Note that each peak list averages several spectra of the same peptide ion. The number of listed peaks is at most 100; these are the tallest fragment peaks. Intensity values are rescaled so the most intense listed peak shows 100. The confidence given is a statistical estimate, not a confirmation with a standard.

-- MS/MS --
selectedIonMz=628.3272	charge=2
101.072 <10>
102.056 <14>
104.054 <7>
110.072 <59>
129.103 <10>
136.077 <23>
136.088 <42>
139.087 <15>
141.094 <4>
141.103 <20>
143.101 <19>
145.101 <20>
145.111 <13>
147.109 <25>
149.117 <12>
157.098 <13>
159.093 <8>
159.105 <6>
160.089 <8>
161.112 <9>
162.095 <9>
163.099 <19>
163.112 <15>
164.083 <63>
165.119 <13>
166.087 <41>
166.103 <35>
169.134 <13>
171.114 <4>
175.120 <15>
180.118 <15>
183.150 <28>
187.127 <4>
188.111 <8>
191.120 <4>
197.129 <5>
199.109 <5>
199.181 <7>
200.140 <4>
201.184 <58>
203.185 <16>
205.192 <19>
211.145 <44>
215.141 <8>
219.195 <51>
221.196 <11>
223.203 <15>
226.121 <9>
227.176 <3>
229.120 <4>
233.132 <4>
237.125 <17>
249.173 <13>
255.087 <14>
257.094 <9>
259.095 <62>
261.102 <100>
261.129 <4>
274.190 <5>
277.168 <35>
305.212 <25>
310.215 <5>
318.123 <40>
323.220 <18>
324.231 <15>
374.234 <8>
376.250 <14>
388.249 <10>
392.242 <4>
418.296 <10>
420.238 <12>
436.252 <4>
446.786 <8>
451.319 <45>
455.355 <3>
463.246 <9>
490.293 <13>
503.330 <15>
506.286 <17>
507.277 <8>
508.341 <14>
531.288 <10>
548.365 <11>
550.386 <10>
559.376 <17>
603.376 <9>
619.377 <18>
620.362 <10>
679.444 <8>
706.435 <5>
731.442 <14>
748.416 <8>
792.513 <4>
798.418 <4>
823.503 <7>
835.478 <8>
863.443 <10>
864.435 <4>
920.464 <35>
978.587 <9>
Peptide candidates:
1) (+304.21)-SNLEDGVAF, probability 90%
Modified residues: an iTRAQ 8-plex tag on the N-terminus
Monoisotopic mass: 1254.6399 Da
Matched intensity: 12%
Cleavages seen: 8 of 8
Protein: Sugar phosphatase YidA (yidA, P0A8Y5)
Position in protein: 254-262
Order not shown by the fragments: none
Fragment ions:
166.087: y1
237.125: y2
864.435: y8
392.242: b1
506.286: b2
619.377: b3
748.416: b4
863.443: b5
920.464: b6
102.056: immonium E
305.212: whole tag

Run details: The sample was prepared from Escherichia coli. Spectra were acquired by HCD fragmentation.